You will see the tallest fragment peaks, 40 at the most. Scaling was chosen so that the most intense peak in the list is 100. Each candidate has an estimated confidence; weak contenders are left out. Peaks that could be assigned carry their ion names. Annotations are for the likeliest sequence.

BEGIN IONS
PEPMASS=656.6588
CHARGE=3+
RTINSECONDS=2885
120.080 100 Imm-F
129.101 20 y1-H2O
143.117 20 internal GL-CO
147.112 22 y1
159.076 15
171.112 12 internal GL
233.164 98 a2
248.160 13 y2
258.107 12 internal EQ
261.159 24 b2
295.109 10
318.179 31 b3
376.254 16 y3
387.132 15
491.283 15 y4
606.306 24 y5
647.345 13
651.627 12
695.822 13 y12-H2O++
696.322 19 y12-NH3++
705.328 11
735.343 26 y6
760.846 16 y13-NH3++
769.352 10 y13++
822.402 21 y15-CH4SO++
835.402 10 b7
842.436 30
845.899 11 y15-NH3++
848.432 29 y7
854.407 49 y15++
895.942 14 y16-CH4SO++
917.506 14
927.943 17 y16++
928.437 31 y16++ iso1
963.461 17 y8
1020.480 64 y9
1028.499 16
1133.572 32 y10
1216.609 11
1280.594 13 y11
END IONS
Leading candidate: IFGLEQM[Oxidation]LGDLEDDKTK
Estimated confidence: very high
Modified residues: oxidation on M7; Theoretical neutral mass: 1966.9558 Da; Source protein: Spindle apparatus protein lin-5 (lin-5, P45970); Species: Caenorhabditis elegans

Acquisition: This sample is of Caenorhabditis elegans origin. The sample: material: embryos; treatment: heat stress (26 °C); extract: GFP-Trap immunoprecipitation. The digesting enzyme was trypsin. Data were collected with HCD fragmentation on Orbitrap Exploris 480.